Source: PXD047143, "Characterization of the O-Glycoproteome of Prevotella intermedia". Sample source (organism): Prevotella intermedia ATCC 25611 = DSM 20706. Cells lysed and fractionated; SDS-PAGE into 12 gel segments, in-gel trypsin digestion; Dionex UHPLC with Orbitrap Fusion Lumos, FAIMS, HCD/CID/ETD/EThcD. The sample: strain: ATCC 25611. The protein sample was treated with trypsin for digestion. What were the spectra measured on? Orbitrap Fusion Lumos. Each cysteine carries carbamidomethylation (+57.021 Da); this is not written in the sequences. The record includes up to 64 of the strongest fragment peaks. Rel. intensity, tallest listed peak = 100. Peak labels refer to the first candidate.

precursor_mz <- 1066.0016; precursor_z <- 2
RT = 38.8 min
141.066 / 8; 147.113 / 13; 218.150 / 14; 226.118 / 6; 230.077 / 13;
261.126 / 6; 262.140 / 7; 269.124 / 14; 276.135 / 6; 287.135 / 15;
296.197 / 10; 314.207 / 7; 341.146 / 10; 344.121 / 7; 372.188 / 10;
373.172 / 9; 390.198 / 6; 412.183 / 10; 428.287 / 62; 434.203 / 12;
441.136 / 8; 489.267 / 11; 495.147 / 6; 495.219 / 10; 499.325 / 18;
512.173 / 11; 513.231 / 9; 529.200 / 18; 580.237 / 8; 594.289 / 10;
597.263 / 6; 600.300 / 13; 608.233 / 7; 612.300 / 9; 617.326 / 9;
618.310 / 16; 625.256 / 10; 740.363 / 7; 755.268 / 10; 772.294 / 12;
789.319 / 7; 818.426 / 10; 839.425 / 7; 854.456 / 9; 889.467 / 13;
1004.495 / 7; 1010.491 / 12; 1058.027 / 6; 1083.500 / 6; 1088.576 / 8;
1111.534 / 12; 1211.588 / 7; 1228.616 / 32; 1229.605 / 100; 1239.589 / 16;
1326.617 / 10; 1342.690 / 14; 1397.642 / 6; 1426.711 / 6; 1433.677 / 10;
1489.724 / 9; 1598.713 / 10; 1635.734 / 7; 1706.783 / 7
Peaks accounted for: 147.113 is y1; 262.140 is y2; 390.198 is y3; 489.267 is y4; 618.310 is y5; 818.426 is y7; 889.467 is y8; 1004.495 is y9; 1229.605 is y11; 1342.690 is y12; 1489.724 is y13; 230.077 is b2; 344.121 is b3; 529.200 is b5; 789.319 is b7; 372.188 is y3-H2O; 373.172 is y3-NH3; 600.300 is y5-H2O; 1211.588 is y11-H2O; 441.136 is b4-NH3; 512.173 is b5-NH3; 625.256 is b6-NH3; 772.294 is b7-NH3; 226.118 is internal PQ; 261.126 is internal LM[+15.9949]; 341.146 is internal PQD; 412.183 is internal PQDA; 513.231 is internal PQDAT; 612.300 is internal PQDATV
Suggested sequence: NDNNALM[+15.9949]IPQDATVQ[+0.9840]VQDK (0.95)
PTMs: oxidation on M7 and deamidation on Q15
Calculated monoisotopic mass: 2129.9899 Da
Share of listed intensity explained: 49%
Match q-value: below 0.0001
Neutral mass: 2129.989 Da
Order not fixed by the main ion series: N1-D2, N4-A5, P9-Q10, T13-V14